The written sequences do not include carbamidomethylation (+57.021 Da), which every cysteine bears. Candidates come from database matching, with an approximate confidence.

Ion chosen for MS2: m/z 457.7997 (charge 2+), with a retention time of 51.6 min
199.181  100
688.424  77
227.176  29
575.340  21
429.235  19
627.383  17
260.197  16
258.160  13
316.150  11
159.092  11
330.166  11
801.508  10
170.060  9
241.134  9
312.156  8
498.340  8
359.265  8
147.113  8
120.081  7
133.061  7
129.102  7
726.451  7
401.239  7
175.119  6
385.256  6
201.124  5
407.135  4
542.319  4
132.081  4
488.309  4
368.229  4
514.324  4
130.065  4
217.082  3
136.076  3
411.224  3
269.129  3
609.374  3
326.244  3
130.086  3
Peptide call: LIISEVLK (very strong)
Matched intensity: 70%
Bond coverage: 7 of 7
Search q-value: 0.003
From protein: Protein mono-ADP-ribosyltransferase PARP14 (Parp14, Q2EMV9)
Residues: 1159-1166
Observed mass: 913.585 Da
Order not shown by the fragments: none
Fragment ions: y1 = 147.113, y2 = 260.197, y3 = 359.265, y4 = 488.309, y5 = 575.340, y6 = 688.424, y7 = 801.508, b2 = 227.176, y1-H2O = 129.102, y1-NH3 = 130.086, a2 = 199.181, IS internal = 201.124, SE internal = 217.082, ISE-H2O internal = 312.156, SEV internal = 316.150, ISE internal = 330.166, ISEV internal = 429.235
Looks chimeric with: WVELPIR [z=2] - y1 = 175.119, y3 = 385.256, y4 = 498.340, y5 = 627.383, y6 = 726.451

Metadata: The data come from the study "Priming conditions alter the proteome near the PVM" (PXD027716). Taxon: Mus musculus. enzyme=trypsin. Which instrument and fragmentation? Q Exactive HF and HCD.